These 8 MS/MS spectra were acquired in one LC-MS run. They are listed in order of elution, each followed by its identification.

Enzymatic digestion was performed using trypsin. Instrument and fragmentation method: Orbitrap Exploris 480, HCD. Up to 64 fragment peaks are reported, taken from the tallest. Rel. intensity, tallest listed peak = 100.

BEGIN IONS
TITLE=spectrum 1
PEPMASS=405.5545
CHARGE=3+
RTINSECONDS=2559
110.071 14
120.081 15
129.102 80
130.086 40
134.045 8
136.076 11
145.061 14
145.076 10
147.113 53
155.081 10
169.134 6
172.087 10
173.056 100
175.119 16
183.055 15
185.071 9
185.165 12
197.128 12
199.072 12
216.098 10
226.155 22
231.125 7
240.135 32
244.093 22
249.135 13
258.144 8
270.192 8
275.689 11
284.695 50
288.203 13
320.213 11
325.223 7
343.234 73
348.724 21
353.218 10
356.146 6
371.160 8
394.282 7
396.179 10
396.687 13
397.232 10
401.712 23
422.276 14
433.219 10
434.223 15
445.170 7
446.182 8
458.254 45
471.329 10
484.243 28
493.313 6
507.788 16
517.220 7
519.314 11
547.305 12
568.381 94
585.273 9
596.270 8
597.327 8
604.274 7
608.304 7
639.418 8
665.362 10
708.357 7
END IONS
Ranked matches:
#1 EAVLNRDEIR 90%
PTMs: none
Elemental formula: C50H87N17O18
Theoretical neutral mass: 1213.6415 Da
Share of listed intensity explained: 10%
Measured neutral mass: 1213.642 Da
Labelled peaks:
175.119: y1
288.203: y2
401.712: y6++
458.254: y7++
507.788: y8++
270.192: y2-H2O

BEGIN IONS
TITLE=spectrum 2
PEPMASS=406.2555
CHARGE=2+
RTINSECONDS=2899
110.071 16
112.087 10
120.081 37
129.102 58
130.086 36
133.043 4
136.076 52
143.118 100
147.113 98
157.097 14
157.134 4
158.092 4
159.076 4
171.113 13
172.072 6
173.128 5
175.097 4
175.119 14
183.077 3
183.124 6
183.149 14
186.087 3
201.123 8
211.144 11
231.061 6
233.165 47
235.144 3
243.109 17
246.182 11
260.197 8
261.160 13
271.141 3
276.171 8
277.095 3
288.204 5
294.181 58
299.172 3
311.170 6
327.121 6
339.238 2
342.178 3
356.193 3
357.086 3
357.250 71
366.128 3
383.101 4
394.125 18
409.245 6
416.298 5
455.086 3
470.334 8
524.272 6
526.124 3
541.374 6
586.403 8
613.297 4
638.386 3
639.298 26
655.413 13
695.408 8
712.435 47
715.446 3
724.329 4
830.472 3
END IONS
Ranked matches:
#1 VGNALPIK 99%
PTMs: none
Elemental formula: C37H66N10O10
Theoretical neutral mass: 810.4963 Da
Share of listed intensity explained: 41%
Measured neutral mass: 810.496 Da
Labelled peaks:
147.113: y1
260.197: y2
357.250: y3
470.334: y4
541.374: y5
655.413: y6
712.435: y7
157.097: b2
271.141: b3
342.178: b4
130.086: y1-NH3
339.238: y3-H2O
638.386: y6-NH3
695.408: y7-NH3
129.102: a2
243.109: int(GNA)
299.172: int(NAL)
356.193: int(GNAL)

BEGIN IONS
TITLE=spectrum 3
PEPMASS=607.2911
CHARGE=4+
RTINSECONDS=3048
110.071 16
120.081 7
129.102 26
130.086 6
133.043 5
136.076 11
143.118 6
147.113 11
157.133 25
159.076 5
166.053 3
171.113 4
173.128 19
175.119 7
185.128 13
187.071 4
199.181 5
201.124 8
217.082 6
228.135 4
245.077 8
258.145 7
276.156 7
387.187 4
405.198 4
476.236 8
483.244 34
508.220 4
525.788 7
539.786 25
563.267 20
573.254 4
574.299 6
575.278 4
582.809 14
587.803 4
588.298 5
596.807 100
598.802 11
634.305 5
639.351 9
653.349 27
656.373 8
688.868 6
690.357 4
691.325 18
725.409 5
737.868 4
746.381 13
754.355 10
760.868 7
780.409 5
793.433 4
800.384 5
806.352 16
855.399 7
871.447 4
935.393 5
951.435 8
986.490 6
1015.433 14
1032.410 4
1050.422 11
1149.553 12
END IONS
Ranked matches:
#1 RLLSADHGDLNLADEDGASAEEK 99%
PTMs: none
Elemental formula: C99H160N30O41
Theoretical neutral mass: 2425.1357 Da
Share of listed intensity explained: 73%
Measured neutral mass: 2425.135 Da
Labelled peaks:
147.113: y1
276.156: y2
405.198: y3
476.236: y4
563.267: y5
634.305: y6
691.325: y7
806.352: y8
935.393: y9
1050.422: y10
656.373: b6
793.433: b7
483.244: b9++
539.786: b10++
596.807: b11++
653.349: b12++
688.868: b13++
746.381: b14++
129.102: y1-H2O
130.086: y1-NH3
258.145: y2-H2O
387.187: y3-H2O
1032.410: y10-H2O
639.351: b6-NH3
587.803: b11-H2O++
588.298: b11-NH3++
737.868: b14-NH3++
157.133: int(LA-CO)
159.076: int(SA)
173.128: int(LS-CO)
185.128: int(LA)
187.071: int(AD)
201.124: int(LS)
217.082: int(DE-CO)
228.135: int(LN)
245.077: int(DE)
110.071: Imm-H

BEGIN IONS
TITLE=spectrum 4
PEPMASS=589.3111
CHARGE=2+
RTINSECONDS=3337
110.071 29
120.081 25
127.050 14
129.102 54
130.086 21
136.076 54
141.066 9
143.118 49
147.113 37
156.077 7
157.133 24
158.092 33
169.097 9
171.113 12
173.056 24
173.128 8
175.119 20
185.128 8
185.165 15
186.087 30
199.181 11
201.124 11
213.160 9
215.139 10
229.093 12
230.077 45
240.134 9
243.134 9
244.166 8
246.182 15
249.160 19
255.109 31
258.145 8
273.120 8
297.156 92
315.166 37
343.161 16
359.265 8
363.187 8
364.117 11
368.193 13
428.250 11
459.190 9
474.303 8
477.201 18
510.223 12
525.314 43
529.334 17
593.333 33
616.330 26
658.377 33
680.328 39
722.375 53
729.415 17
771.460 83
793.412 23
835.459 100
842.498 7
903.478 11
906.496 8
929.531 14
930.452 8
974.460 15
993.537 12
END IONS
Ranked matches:
#1 GDGILESM[Oxidation]IVK 99%
PTMs: oxidation on M8
Elemental formula: C50H88N12O18S
Theoretical neutral mass: 1176.6060 Da
Share of listed intensity explained: 41%
Measured neutral mass: 1176.608 Da
Labelled peaks:
147.113: y1
246.182: y2
359.265: y3
593.333: y5
722.375: y6
835.459: y7
173.056: b2
230.077: b3
343.161: b4
129.102: y1-H2O
130.086: y1-NH3
529.334: y5-CH4SO
658.377: y6-CH4SO
771.460: y7-CH4SO
315.166: a4
364.117: int(ESM[Oxidation])
477.201: int(LESM[Oxidation])

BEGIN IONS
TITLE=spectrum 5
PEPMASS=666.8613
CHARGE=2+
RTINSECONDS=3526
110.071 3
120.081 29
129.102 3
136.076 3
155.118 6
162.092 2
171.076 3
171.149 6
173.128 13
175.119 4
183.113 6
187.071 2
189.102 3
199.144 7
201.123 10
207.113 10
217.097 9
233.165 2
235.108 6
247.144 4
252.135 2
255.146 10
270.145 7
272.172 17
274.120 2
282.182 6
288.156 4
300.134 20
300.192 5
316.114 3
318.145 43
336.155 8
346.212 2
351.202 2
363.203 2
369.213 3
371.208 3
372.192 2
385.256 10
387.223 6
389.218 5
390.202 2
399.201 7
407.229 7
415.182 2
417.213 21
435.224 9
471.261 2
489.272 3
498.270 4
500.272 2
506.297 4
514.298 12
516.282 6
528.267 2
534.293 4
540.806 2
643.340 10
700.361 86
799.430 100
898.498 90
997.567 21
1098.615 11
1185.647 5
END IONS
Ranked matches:
#1 FSTVVVGEEIPR 99%
PTMs: none
Elemental formula: C60H97N15O19
Theoretical neutral mass: 1331.7085 Da
Share of listed intensity explained: 87%
Measured neutral mass: 1331.708 Da
Labelled peaks:
175.119: y1
272.172: y2
385.256: y3
514.298: y4
643.340: y5
700.361: y6
799.430: y7
898.498: y8
997.567: y9
1098.615: y10
1185.647: y11
235.108: b2
336.155: b3
435.224: b4
534.293: b5
255.146: y2-NH3
540.806: y10-H2O++
217.097: b2-H2O
318.145: b3-H2O
417.213: b4-H2O
516.282: b5-H2O
207.113: a2
407.229: a4
506.297: a5
171.149: int(VV-CO)
173.128: int(TV-CO)
183.113: int(TV-H2O)
187.071: int(GE)
199.144: int(VV)
201.123: int(TV)
270.145: int(STV-H2O)
282.182: int(TVV-H2O)
288.156: int(STV)
300.192: int(TVV)
316.114: int(GEE)
387.223: int(STVV)
415.182: int(VGEE)
120.081: Imm-F

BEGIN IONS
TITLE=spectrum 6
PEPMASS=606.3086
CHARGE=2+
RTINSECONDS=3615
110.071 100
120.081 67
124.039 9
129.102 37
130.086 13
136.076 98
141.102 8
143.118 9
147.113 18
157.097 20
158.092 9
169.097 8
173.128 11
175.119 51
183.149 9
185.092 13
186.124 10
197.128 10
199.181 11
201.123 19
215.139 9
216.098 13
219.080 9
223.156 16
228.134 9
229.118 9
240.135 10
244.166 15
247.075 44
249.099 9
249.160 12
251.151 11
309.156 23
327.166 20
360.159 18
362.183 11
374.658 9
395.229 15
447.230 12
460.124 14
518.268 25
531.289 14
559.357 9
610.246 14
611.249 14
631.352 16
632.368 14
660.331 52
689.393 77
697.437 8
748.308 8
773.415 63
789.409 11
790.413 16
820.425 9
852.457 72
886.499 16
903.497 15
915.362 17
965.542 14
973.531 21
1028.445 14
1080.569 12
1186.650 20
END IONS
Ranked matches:
#1 MDIYGSLSAVR 99%
PTMs: none
Elemental formula: C52H86N14O17S
Theoretical neutral mass: 1210.6016 Da
Share of listed intensity explained: 31%
Measured neutral mass: 1210.603 Da
Labelled peaks:
175.119: y1
632.368: y6
689.393: y7
852.457: y8
965.542: y9
1080.569: y10
247.075: b2
360.159: b3
158.092: y1-NH3
219.080: a2
136.076: Imm-Y

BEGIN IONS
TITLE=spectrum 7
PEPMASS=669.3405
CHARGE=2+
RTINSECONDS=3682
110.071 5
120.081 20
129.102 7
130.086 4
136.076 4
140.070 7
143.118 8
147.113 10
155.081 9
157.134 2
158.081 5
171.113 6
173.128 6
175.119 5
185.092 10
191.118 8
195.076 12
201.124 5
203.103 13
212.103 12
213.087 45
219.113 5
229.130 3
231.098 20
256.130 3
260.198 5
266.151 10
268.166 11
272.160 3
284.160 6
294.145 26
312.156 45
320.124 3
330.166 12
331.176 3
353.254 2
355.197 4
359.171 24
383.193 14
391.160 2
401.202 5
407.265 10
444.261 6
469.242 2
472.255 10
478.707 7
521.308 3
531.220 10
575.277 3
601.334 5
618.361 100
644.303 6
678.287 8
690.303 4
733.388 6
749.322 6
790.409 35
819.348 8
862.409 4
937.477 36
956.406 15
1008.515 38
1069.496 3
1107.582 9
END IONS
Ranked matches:
#1 ETVAFGDPNFIK 99%
PTMs: none
Elemental formula: C62H92N14O19
Theoretical neutral mass: 1336.6663 Da
Share of listed intensity explained: 72%
Measured neutral mass: 1336.666 Da
Labelled peaks:
147.113: y1
260.198: y2
407.265: y3
521.308: y4
618.361: y5
733.388: y6
790.409: y7
937.477: y8
469.242: y8++
1008.515: y9
1107.582: y10
231.098: b2
330.166: b3
401.202: b4
129.102: y1-H2O
130.086: y1-NH3
601.334: y5-NH3
213.087: b2-H2O
312.156: b3-H2O
383.193: b4-H2O
203.103: a2
143.118: int(VA-CO)
171.113: int(VA)
173.128: int(TV-CO)
191.118: int(AF-CO)
201.124: int(TV)
212.103: int(PN)
219.113: int(AF)
272.160: int(TVA)
320.124: int(FGD)
359.171: int(PNF)
391.160: int(AFGD)
472.255: int(PNFI)
120.081: Imm-F

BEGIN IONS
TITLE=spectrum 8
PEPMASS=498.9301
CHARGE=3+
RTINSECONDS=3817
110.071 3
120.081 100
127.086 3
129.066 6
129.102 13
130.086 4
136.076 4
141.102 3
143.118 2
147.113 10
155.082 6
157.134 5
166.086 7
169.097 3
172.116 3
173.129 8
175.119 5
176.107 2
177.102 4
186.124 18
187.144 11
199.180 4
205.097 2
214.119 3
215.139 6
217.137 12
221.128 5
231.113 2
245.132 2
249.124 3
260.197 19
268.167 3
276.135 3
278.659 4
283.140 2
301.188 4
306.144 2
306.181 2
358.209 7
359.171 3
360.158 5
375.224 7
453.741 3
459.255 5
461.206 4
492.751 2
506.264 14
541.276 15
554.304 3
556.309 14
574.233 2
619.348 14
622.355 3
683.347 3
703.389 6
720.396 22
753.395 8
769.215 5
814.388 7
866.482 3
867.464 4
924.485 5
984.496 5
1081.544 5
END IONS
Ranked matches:
#1 NVSLPGIMEHLER 99%
PTMs: none
Elemental formula: C64H107N19O20S
Theoretical neutral mass: 1493.7660 Da
Share of listed intensity explained: 15%
Measured neutral mass: 1493.768 Da
Labelled peaks:
175.119: y1
554.304: y4
683.347: y5
814.388: y6
984.496: y8
492.751: y8++
1081.544: y9
541.276: y9++
214.119: b2
283.140: b3-H2O
186.124: a2
110.071: Imm-H